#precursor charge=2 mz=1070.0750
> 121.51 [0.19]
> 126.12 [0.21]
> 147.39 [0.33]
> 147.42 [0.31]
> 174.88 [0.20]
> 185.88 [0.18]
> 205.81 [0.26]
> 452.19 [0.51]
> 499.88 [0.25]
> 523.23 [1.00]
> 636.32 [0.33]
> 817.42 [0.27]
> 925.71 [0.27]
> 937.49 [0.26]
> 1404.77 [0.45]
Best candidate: (pyro)-QPWGALVASTASATNLLTNLK
Assignment confidence: low, 60%
Marked peaks: [(523.23, "b5"), (452.19, "b4"), (1404.77, "y14"), (636.32, "b6")]

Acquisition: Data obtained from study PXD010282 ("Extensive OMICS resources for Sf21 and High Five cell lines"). Species in the dataset: Spodoptera frugiperda and Trichoplusia ni. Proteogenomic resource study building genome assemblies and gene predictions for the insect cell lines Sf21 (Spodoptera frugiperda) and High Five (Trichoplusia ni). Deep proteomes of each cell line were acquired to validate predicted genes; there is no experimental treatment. Conditions of this sample: strain: High Five; material: cells; extract: tryptic peptides, high pH reversed-phase prefractionated; method: MaxQuant Andromeda peak list, HCD FTMS. Peptides were produced with trypsin as the protease. Multiply charged fragments may be listed at their singly charged m/z, since the data were charge-deconvoluted.